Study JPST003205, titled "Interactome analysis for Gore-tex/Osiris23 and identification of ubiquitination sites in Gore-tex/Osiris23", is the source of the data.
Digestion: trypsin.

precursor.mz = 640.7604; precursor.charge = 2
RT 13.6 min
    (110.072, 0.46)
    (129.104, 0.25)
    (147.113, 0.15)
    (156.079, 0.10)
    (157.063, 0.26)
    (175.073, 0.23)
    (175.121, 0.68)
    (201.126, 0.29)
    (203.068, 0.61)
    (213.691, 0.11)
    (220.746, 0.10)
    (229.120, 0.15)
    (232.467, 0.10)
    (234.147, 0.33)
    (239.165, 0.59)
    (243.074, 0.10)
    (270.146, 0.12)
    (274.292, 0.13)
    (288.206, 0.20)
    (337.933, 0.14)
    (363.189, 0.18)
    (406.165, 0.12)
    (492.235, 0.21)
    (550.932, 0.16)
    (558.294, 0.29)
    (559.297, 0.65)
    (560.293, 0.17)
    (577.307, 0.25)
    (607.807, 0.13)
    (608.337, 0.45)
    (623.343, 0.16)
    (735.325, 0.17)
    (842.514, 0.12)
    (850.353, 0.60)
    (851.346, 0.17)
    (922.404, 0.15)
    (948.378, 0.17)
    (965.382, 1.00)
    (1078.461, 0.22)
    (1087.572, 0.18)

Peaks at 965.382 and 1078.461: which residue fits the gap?
With a residue mass of 113.084, leucine or isoleucine (L/I) matches the gap of 113.079.

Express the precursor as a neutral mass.
Mass (neutral) 1279.506 Da, computed as (m/z − 1.00728) × 2.

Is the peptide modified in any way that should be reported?
No, none.

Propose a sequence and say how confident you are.
SDLDDNEEESK (prob. 99%)

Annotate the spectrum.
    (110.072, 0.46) n/a
    (129.104, 0.25) y1-H2O+
    (147.113, 0.15) y1+
    (156.079, 0.10) n/a
    (157.063, 0.26) n/a
    (175.073, 0.23) a2+
    (175.121, 0.68) n/a
    (201.126, 0.29) n/a
    (203.068, 0.61) b2+
    (213.691, 0.11) n/a
    (220.746, 0.10) n/a
    (229.120, 0.15) n/a
    (232.467, 0.10) n/a
    (234.147, 0.33) y2+
    (239.165, 0.59) n/a
    (243.074, 0.10) n/a
    (270.146, 0.12) n/a
    (274.292, 0.13) n/a
    (288.206, 0.20) n/a
    (337.933, 0.14) n/a
    (363.189, 0.18) y3+
    (406.165, 0.12) n/a
    (492.235, 0.21) y4+
    (550.932, 0.16) n/a
    (558.294, 0.29) n/a
    (559.297, 0.65) n/a
    (560.293, 0.17) n/a
    (577.307, 0.25) n/a
    (607.807, 0.13) n/a
    (608.337, 0.45) n/a
    (623.343, 0.16) n/a
    (735.325, 0.17) y6+
    (842.514, 0.12) n/a
    (850.353, 0.60) y7+
    (851.346, 0.17) n/a
    (922.404, 0.15) n/a
    (948.378, 0.17) n/a
    (965.382, 1.00) y8+
    (1078.461, 0.22) y9+
    (1087.572, 0.18) n/a